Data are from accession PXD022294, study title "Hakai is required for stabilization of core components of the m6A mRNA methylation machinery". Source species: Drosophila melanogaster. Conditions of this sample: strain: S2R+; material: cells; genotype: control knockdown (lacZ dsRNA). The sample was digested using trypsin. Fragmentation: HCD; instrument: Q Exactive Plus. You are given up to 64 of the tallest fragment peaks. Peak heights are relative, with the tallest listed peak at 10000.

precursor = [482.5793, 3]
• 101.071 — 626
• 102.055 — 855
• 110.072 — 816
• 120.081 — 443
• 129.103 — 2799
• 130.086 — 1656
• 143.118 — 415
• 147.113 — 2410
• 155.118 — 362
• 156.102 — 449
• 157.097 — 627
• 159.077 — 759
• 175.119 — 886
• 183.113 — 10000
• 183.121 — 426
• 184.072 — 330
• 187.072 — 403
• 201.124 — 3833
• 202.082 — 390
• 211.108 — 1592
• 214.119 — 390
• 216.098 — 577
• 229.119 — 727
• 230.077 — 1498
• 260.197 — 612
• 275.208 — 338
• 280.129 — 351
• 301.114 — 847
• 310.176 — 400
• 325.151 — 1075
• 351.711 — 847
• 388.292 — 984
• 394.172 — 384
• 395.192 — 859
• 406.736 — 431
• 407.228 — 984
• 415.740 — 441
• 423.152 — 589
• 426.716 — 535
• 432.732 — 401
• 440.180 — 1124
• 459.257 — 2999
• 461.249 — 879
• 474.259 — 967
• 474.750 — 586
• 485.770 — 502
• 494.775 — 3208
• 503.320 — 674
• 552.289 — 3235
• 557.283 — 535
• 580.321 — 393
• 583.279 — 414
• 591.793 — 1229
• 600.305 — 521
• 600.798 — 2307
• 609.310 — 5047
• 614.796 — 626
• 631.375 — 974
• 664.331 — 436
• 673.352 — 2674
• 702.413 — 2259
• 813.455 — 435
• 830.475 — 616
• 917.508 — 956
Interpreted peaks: 147.11: y1 +K, 260.20: y2 +I, 388.29: y3 +K, 503.32: y4 +D, 631.38: y5 +Q, 702.41: y6 +A, 351.71: y6^2+, 830.48: y7 +Q, 415.74: y7^2+, 917.51: y8 +S, 459.26: y8^2+, 494.78: y9^2+ +A, 552.29: y10^2+ +D, 609.31: y11^2+ +N, 229.12: b2 +EV, 129.10: y1-18, 130.09: y1-17, 406.74: y7-18^2+, 407.23: y7-17^2+, 485.77: y9-18^2+, 600.31: y11-18^2+, 600.80: y11-17^2+, 211.11: b2-18, 325.15: b3-18, 440.18: b4-18, 102.06: a1, 201.12: a2, 159.08: internal AS, 187.07: internal DA, 202.08: internal ND-28, 214.12: internal VN, 216.10: internal SQ, 230.08: internal ND, 301.11: internal NDA, 101.07: imm Q
Candidates:
#1 EVNDASQAQDKIK [0.99]
Formula: C59H100N18O24
Theoretical neutral mass: 1444.7158 Da
Matched intensity: 64%
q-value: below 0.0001
Protein: Anillin (scra, Q9V4P1)
Neutral mass: 1444.716 Da
Residues whose order the peaks leave open: E1-V2